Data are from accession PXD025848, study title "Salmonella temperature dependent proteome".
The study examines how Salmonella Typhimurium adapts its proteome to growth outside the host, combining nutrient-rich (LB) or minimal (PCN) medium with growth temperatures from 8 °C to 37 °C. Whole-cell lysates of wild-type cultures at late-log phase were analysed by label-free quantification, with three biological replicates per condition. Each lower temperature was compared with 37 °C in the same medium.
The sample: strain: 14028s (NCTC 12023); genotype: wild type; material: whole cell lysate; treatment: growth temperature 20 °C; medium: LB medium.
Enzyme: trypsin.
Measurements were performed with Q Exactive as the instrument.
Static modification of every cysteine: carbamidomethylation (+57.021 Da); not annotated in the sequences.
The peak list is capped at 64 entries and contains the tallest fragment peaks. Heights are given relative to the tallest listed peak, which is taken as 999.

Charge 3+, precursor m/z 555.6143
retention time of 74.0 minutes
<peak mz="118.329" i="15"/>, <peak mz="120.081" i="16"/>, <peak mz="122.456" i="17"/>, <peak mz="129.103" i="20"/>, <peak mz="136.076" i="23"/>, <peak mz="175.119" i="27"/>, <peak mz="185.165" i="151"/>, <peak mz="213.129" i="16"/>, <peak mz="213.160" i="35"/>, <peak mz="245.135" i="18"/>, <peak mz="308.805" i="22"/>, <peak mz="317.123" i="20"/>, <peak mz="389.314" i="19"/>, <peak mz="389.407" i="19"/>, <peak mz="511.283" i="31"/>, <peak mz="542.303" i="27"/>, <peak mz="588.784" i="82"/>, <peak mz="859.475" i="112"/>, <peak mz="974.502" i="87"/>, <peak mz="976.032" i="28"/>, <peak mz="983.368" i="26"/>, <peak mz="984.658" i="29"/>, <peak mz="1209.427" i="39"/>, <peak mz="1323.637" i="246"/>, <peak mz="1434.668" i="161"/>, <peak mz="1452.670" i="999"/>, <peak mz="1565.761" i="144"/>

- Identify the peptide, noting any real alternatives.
  VIEFSDDSIEARQR, 99%

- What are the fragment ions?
  y1 175.119 | y7 859.475 | y8 974.502 | y10^2 588.784 | y11 1323.637 | y12 1452.670 | y13 1565.761 | b2 213.160 | y12-H2O 1434.668 | a2 185.165 | Imm-F 120.081

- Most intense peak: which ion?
  The ion observed at m/z 1452.670 is y12. It represents the last 12 residues (EFSDDSIEARQR), charge 1+.

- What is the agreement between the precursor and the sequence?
  The m/z should be 555.6128 in theory, so the error is +2.7 ppm.